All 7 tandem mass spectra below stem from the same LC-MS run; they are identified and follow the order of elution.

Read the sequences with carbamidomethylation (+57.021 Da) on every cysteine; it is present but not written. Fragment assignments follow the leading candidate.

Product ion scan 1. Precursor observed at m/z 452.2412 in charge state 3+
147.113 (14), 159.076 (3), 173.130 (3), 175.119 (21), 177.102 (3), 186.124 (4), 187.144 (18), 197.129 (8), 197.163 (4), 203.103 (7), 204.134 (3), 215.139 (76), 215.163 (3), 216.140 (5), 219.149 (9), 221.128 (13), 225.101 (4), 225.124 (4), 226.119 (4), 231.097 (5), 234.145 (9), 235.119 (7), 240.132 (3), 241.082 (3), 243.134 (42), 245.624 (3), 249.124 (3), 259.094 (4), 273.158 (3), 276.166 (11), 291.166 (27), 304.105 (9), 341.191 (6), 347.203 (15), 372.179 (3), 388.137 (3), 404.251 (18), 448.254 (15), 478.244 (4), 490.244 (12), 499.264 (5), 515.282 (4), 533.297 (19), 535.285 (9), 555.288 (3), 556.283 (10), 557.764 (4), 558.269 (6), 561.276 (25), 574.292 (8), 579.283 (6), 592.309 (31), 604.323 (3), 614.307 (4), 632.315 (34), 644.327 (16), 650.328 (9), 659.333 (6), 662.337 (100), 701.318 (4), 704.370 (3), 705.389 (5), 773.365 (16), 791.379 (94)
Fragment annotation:
- y(1) +R, 175.12
- y(2) +T, 276.17
- y(3) +A, 347.20
- y(4) +T, 448.25
- y(5) +S, 535.29
- y(6) +G, 592.31
- y(7) +L, 705.39
- b(2) +EL, 243.13
- b(5) +QHA, 579.28
- b(6) +A, 650.33
- y(6)-H2O, 574.29
- y(12)-H2O^2+, 604.32
- b(2)-H2O, 225.12
- b(4)-H2O, 490.24
- b(4)-H2O^2+, 245.62
- b(5)-H2O, 561.28
- b(6)-H2O, 632.32
- a(2), 215.14
Best candidate: ELQHAALGSTATR
Confidence in the match: 99%

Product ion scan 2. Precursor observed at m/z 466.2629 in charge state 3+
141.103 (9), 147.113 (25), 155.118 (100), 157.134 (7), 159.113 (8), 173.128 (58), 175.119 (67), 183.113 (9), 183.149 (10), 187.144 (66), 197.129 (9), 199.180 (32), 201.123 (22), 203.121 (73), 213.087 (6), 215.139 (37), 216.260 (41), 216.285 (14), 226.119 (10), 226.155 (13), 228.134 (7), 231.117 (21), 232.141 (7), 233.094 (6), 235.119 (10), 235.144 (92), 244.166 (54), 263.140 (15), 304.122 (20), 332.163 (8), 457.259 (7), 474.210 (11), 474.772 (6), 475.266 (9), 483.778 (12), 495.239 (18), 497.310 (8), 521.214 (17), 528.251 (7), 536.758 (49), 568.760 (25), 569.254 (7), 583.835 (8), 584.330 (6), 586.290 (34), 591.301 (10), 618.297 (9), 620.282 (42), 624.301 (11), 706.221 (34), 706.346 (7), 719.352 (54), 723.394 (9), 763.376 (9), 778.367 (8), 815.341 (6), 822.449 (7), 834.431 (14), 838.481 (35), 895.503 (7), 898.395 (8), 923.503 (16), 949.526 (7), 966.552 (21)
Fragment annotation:
- y(1) +K, 147.11
- y(2) +P, 244.17
- y(5) +PGV, 497.31
- y(9), 838.48
- y(10) +Q, 966.55
- y(10)^2+, 483.78
- y(12)^2+ +TV, 583.84
- b(2) +VM, 231.12
- b(3) +T, 332.16
- y(2)-H2O, 226.16
- y(10)-NH3, 949.53
- y(10)-NH3^2+, 475.27
- a(2), 203.12
Best candidate: VMTVQGGARPGVPK
Confidence in the match: 99%

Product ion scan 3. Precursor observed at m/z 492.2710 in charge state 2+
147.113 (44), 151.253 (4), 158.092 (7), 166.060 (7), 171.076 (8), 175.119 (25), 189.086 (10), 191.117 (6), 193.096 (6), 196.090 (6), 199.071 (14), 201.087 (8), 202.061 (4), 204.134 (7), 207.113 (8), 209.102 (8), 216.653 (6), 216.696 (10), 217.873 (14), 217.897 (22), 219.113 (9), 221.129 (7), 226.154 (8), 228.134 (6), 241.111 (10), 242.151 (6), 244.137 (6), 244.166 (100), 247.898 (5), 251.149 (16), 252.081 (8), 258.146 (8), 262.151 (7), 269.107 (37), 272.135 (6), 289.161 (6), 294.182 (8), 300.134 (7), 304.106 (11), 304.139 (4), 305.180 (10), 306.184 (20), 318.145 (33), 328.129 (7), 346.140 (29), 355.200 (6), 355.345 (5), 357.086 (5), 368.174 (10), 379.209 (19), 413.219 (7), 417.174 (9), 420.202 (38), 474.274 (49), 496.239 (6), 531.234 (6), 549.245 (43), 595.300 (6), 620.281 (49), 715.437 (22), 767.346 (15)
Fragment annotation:
- y(1) +K, 147.11
- y(6), 715.44
- b(2) +MH, 269.11
- b(3) +V, 368.17
- b(4) +Q, 496.24
- b(5) +V, 595.30
- y(2)-H2O, 258.15
- a(2), 241.11
Best candidate: MHVQVLEK
Confidence in the match: 95%
Probable second peptide in the scan: ESFAEMNR (2+, m/z 492.22): y(1) 175.12, y(2) 289.16, y(3) 420.20, y(4) 549.25, y(5) 620.28, y(6) 767.35

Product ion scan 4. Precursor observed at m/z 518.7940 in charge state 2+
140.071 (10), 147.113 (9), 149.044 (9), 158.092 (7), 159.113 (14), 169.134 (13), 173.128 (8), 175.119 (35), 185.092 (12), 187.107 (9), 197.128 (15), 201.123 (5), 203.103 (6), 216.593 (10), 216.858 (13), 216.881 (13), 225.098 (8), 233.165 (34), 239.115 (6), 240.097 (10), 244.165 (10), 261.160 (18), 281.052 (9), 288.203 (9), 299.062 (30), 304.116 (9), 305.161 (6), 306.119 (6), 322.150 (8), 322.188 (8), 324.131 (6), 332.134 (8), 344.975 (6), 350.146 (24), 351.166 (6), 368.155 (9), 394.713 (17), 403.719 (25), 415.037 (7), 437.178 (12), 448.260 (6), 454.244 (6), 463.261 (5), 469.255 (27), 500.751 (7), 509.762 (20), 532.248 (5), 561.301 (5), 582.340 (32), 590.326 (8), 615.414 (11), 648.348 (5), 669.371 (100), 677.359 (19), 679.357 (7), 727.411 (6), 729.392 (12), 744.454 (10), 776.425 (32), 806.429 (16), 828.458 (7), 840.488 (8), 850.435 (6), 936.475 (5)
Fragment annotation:
- y(1) +R, 175.12
- y(6), 590.33
- y(7) +S, 677.36
- y(8) +V, 776.43
- b(2) +FI, 261.16
- y(1)-NH3, 158.09
- a(2), 233.17
Best candidate: FIVSTAVGSR
Confidence in the match: 90%

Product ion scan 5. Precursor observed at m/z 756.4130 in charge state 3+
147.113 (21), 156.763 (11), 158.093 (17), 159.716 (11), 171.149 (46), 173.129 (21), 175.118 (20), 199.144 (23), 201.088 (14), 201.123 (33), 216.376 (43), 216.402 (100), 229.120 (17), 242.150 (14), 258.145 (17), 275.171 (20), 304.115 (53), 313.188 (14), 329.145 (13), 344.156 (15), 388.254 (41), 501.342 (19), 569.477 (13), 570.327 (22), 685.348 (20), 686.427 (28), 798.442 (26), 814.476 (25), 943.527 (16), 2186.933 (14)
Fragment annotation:
- y(1) +K, 147.11
- y(2) +Q, 275.17
- y(3) +I, 388.25
- y(4) +I, 501.34
- y(7) +NQA, 814.48
- y(8) +E, 943.53
- b(3) +TNQ, 344.16
- b(6) +IDL, 685.35
- b(7) +L, 798.44
- y(2)-NH3, 258.15
- LQA internal, 313.19
- QAE internal, 329.15
Best candidate: TNQIDLLQAEVVENQAIIQK
Confidence in the match: 90%

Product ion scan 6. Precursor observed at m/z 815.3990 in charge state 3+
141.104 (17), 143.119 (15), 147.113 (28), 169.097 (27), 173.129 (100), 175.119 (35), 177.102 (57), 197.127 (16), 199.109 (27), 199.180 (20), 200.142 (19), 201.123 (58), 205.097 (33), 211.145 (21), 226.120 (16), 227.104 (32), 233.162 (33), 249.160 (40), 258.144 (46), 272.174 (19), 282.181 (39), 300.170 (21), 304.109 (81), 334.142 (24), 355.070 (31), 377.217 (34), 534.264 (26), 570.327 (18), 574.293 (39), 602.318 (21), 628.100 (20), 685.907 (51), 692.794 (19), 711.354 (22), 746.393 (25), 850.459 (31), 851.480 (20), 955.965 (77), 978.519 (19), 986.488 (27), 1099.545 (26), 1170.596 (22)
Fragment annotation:
- y(1) +R, 175.12
- y(6), 574.29
- y(7) +H, 711.35
- y(9) +FQ, 986.49
- y(10) +L, 1099.55
- y(11) +A, 1170.60
- y(18)^2+, 955.97
- b(2) +SL, 201.12
- b(3) +G, 258.14
- b(5) +FE, 534.26
- a(2), 173.13
- GFE internal, 334.14
Best candidate: SLGFEPEEGSLQALFQHGGDVAR
Confidence in the match: 90%

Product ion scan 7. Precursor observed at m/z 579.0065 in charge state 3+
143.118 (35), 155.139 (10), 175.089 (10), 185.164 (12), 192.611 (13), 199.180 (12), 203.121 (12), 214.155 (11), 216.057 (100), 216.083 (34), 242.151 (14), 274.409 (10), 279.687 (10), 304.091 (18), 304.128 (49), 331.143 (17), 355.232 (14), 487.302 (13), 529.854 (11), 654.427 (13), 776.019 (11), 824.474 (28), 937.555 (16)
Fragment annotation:
- y(4), 487.30
- y(7) +TVH, 824.47
- y(8) +L, 937.56
- b(3) +MAQ, 331.14
- a(2), 175.09
Best candidate: MAQILQILTVHAQLR
Confidence in the match: 90%

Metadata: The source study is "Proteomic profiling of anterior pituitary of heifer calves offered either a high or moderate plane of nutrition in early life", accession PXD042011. The sample was obtained from Bos taurus. The study asks how an enhanced plane of nutrition in early life affects the anterior pituitary proteome of heifer calves. Calves were fed a high or moderate plane of nutrition from 3 to 21 weeks of age. Anterior pituitary tissue was then harvested for label-free proteomics. Sample conditions: material: anterior pituitary; treatment: high plane of nutrition; time: 21 weeks of age. Protein digestion was performed with trypsin. The spectra come from Q Exactive HF, and fragmentation was by HCD.